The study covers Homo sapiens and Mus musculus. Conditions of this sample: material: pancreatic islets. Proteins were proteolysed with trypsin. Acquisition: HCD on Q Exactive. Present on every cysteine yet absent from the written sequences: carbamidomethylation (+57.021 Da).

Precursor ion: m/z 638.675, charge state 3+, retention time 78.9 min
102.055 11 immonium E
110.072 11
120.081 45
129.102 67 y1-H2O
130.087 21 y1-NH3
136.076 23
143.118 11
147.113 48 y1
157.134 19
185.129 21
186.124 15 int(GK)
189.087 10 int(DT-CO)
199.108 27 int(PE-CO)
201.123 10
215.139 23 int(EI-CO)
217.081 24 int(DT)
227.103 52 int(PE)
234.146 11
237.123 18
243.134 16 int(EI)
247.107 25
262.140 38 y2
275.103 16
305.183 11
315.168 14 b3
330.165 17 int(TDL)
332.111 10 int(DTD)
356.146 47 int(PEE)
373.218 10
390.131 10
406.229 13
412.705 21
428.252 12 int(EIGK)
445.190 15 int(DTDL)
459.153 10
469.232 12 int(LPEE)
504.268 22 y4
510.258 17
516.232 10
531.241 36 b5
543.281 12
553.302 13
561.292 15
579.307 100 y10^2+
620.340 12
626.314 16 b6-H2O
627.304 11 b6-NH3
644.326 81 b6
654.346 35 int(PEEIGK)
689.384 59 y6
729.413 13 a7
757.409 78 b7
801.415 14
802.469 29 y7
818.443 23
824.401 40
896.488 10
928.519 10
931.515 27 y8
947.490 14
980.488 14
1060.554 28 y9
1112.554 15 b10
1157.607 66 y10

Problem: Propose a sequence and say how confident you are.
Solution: {"KADTDLLPEEIGKLEDK": "high, 99%"}

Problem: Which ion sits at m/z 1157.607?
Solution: Peak at m/z 1157.607, assigned y10: the last 10 residues (PEEIGKLEDK), charge 1+.